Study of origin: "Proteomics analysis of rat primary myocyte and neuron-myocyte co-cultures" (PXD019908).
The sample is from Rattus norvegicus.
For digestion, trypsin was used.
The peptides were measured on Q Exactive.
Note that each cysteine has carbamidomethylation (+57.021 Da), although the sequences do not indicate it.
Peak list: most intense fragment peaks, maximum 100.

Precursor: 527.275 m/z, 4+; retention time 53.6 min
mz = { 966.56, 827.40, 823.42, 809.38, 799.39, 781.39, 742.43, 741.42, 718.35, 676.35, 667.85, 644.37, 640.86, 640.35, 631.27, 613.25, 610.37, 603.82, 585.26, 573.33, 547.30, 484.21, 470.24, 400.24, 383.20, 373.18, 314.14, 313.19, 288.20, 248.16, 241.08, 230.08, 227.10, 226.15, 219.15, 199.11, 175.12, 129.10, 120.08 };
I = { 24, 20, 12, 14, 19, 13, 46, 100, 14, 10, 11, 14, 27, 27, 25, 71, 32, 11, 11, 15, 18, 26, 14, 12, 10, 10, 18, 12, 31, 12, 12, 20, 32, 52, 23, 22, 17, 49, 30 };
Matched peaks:
ion	m/z
y1	175.12
y2	288.20
y5	573.33
y6	644.37
y7	741.42
y9	966.56
y12 2+	640.35
b5	631.27
b7	827.40
b2-H2O	241.08
b4-H2O	484.21
b5-H2O	613.25
b7-H2O	809.38
a7	799.39
internal EP-CO	199.11
internal PK	226.15
internal EP	227.10
internal SPK	313.19
internal ESR	373.18
internal REP	383.20
y12 2+ 13C	640.86
Peptide: EESREPVPESPKPAGVEIR
Confidence: 0.90
PTMs: none; Share of listed intensity explained: 62%; Bonds covered: 8 of 18; Measured neutral mass: 2105.071 Da; Order taken from the database: E1-E5, P6-V7, P8-S10, P11-K12, G15-E17